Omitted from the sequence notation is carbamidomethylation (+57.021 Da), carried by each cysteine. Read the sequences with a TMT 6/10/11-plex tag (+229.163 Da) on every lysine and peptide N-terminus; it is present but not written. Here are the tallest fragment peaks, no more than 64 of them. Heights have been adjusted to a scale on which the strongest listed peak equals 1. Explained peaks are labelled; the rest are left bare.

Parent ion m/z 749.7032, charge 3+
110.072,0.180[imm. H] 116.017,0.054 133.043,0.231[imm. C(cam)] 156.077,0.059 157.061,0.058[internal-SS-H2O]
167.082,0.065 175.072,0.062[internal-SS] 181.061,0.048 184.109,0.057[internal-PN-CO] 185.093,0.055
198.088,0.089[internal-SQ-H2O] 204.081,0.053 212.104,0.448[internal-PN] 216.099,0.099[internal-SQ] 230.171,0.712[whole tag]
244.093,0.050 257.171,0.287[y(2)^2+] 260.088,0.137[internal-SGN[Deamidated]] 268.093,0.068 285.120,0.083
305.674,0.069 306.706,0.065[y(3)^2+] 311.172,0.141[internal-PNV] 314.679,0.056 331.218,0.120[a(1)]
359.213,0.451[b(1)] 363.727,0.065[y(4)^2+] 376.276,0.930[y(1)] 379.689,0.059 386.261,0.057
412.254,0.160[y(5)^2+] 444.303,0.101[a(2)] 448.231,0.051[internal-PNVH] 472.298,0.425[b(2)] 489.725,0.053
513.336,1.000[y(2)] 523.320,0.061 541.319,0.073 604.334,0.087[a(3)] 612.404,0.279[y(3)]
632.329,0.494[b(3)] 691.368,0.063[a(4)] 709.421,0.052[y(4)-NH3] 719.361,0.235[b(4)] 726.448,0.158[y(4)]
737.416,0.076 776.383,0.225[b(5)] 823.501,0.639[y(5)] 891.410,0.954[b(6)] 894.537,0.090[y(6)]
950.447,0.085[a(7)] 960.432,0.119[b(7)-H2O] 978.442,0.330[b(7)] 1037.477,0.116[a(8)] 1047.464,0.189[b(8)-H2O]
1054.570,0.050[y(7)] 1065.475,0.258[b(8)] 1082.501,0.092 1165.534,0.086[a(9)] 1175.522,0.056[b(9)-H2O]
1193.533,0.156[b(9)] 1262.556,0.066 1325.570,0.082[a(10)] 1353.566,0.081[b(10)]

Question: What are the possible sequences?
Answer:
1. EICSGN[Deamidated]SSQCAPNVHK (prob. 99%)

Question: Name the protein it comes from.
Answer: Disintegrin and metalloproteinase domain-containing protein 22 (Adam22, Q9R1V6), residues 512 to 527.

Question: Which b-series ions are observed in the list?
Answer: b1, b2, b3, b4, b5, b6, b7, b8, b9 and b10.

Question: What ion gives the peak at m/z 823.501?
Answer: For m/z 823.501, the assignment is y(5): the last 5 residues (PNVHK), charge 1+.